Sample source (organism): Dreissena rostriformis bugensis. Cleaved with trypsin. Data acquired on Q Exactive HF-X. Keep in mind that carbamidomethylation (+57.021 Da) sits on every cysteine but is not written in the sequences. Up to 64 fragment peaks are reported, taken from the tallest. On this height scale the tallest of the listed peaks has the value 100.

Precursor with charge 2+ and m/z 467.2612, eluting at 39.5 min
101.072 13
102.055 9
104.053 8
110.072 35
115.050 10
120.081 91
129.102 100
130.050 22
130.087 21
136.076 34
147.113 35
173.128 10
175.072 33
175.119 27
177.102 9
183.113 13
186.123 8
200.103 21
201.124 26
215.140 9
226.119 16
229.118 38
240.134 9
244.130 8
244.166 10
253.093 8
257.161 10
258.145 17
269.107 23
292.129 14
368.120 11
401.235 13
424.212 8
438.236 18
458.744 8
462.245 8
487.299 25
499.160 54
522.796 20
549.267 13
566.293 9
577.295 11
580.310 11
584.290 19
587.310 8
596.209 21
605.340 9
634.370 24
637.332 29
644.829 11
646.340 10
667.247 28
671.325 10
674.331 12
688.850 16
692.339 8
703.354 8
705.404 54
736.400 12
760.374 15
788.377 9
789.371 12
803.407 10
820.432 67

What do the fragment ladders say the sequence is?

Precursor neutral mass is 932.508 Da (m/z 467.2612, charge state 2+).

From the C-terminus, the y series, with water plus one proton (19.018) as its origin:
y1 147.113: +128.095 = K
y2 244.166: +97.053 = P
y4 487.299: +243.133 = a gap that may be D + K, or R + S (this step gives no order)
y5 634.370: +147.071 = F
y6 705.404: +71.034 = A
y7 820.432: +115.028 = D
Beyond the last y ion, up to the whole peptide (MH+): 113.08 = L/I

So far the sequence reads LDAF[gap 243.133]PK, with masses in place of the unread parts. L stands for leucine or isoleucine, which have the same mass.

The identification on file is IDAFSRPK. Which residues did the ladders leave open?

243.133 = SR (calculated 243.133)
Total: 932.508 Da calculated, 932.508 Da from the precursor.

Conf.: very high
Fragment ions:
- 120.081: imm(F)
- 129.102: y1-H2O
- 130.087: y1-NH3
- 147.113: y1
- 201.124: a2
- 229.118: b2
- 244.166: y2
- 458.744: p-NH3++
- 462.245: int(AFSR)
- 487.299: y4
- 634.370: y5
- 705.404: y6
- 803.407: y7-NH3
- 820.432: y7